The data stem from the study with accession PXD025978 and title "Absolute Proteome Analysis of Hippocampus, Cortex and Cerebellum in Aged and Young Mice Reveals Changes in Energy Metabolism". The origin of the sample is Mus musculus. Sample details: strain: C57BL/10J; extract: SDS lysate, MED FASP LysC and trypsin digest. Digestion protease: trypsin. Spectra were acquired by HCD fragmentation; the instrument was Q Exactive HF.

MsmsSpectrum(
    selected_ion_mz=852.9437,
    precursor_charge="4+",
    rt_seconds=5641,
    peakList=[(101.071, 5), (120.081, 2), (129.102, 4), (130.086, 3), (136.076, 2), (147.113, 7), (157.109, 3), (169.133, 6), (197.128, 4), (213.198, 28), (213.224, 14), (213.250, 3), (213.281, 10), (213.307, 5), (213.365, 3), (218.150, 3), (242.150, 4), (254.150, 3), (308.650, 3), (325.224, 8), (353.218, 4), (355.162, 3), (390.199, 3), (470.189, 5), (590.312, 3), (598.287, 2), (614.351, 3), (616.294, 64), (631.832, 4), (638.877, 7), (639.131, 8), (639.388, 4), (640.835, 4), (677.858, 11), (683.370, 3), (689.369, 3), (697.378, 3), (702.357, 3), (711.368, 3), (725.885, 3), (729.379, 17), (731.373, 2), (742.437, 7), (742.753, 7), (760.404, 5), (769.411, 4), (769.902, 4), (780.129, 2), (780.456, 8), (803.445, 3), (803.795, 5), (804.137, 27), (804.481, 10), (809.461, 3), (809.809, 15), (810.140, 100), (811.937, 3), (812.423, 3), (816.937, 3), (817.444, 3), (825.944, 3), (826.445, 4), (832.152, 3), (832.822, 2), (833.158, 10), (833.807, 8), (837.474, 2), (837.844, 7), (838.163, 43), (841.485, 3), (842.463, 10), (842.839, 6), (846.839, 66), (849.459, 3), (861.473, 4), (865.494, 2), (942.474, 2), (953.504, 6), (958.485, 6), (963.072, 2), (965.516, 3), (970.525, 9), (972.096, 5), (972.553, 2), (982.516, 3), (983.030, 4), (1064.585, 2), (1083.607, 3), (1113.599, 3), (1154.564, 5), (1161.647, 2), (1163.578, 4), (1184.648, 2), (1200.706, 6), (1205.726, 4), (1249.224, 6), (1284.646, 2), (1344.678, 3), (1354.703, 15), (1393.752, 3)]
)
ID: VPLSRSPQAQDTLGSLAGGQTGCTIQLLPEQDK
How sure: 99%
Molecular formula: C144H242N42O51S | Calculated monoisotopic mass: 3407.7355 Da | Error: +3.0 ppm | Matched intensity: 30% | Protein match: Microtubule-associated protein 1A (Map1a, Q9QYR6) | Location: 1057-1089
Annotated peaks: y_5 (616.294), y_6 (729.379), y_7 (842.463), y_8 (970.525), y_1 (147.113), y_8-17 (953.504), a_2 (169.133), b_24-18^2+ (1154.564), b_15-18^2+ (760.404), imm. Q (101.071), int. PEQD (470.189), b_17^2+ (861.473), b_16^2+ 13C (826.445), b_15^2+ (769.411), y_1-18 (129.102), b_24^2+ (1163.578), b_12^2+ (640.835), int. LAG (242.150), b_2 (197.128), b_12-18^2+ (631.832), b_16-17^2+ (817.444), y_12 (1344.678), b_13^2+ (697.378), int. PEQ (355.162), b_14^2+ (725.885), y_3 (390.199), y_1-17 (130.086), b_16-18^2+ (816.937), y_9 (1083.607), b_16^2+ (825.944), y_6-18 (711.368), y_5^2+ (308.650), b_20^2+ (982.516), b_11^2+ (590.312), b_13 (1393.752), y_5-18 (598.287), b_8 (865.494), b_10 (1064.585), y_10 (1184.648)